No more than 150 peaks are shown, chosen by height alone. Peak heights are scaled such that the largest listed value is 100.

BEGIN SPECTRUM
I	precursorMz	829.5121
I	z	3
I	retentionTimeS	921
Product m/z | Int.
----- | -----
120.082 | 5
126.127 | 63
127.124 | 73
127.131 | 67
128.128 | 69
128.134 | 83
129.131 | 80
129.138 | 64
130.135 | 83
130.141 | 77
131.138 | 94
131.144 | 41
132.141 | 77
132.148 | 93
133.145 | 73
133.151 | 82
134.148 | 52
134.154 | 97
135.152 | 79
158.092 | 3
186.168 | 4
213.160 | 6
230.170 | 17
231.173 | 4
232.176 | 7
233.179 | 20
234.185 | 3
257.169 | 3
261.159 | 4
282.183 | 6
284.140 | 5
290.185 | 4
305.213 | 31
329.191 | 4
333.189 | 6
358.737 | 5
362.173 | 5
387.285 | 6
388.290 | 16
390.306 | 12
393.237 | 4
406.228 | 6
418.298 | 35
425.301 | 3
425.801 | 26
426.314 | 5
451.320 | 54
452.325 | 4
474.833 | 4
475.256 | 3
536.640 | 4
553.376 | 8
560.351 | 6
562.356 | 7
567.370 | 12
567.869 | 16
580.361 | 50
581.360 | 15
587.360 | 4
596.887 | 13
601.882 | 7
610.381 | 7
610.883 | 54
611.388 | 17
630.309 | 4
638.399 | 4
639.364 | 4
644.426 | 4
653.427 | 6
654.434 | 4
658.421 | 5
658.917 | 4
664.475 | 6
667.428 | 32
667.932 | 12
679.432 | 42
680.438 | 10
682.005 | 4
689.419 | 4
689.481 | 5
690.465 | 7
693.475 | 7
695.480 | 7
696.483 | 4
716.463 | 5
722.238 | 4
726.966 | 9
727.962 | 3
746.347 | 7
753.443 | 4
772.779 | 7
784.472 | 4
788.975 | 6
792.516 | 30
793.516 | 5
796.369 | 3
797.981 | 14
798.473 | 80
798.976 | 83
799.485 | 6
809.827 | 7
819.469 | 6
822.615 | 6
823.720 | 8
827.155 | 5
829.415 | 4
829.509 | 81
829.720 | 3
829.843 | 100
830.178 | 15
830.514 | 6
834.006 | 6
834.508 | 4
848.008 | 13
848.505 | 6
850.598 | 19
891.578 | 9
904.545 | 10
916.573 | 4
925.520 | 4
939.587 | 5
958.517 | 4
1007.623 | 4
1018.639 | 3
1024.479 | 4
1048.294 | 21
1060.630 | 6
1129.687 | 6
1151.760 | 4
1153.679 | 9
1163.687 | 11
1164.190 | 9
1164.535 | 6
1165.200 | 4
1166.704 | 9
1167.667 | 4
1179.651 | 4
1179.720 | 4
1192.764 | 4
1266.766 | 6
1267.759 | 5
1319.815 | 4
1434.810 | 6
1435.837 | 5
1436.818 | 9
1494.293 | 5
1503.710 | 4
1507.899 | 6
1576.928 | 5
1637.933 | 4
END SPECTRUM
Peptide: (+304.21)-LK(+304.21)PWSLFDVLVEK(+304.21) (99%)
PTMs: a TMTpro tag on the N-terminus, a TMTpro tag on K2 and a TMTpro tag on K13; Monoisotopic mass: 2485.5130 Da; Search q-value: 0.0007; Protein: SRSF protein kinase 2 (SRPK2, P78362); Protein positions: 636-648; Organism: Homo sapiens
Assigned peaks: 120.08 immonium F, 126.13 tag reporter, 127.12 tag reporter, 127.13 tag reporter, 128.13 tag reporter, 128.13 tag reporter, 129.13 tag reporter, 129.14 tag reporter, 130.14 tag reporter, 130.14 tag reporter, 131.14 tag reporter, 131.14 tag reporter, 132.14 tag reporter, 132.15 tag reporter, 133.15 tag reporter, 133.15 tag reporter, 134.15 tag reporter, 134.15 tag reporter, 135.15 tag reporter, 213.16 int. VL, 261.16 int. LF, 284.14 int. PW, 305.21 intact tag, 362.17 int. FDV, 390.31 a1, 418.30 b1, 425.80 b2++, 451.32 y1, 452.33 y1 isotope, 475.26 int. LFDV, 562.36 y2-H2O, 567.37 b4++, 567.87 b4++ isotope, 580.36 y2, 581.36 y2 isotope, 601.88 b5-H2O++, 610.88 b5++, 611.39 b5++ isotope, 658.42 b6-H2O++, 658.92 b6-H2O++ isotope, 667.43 b6++, 667.93 b6++ isotope, 679.43 y3, 680.44 y3 isotope, 746.35 int. PWSLFD, 792.52 y4, 793.52 y4 isotope, 798.47 b8++, 798.98 b8++ isotope, 799.49 b8++ 2nd isotope, 822.62 a2, 829.51 precursor+++, 829.84 precursor+++ isotope, 830.18 precursor+++ 2nd isotope, 830.51 precursor+++ 3rd isotope, 848.01 b9++, 848.51 b9++ isotope, 850.60 b2, 891.58 y5, 904.55 b10++, 1153.68 y7, 1266.77 y8, 1267.76 y8 isotope

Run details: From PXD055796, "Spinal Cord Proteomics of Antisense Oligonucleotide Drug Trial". The sample comes from Homo sapiens. Proteins were proteolysed with trypsin. MS instrument: Orbitrap Astral | fragmentation: HCD.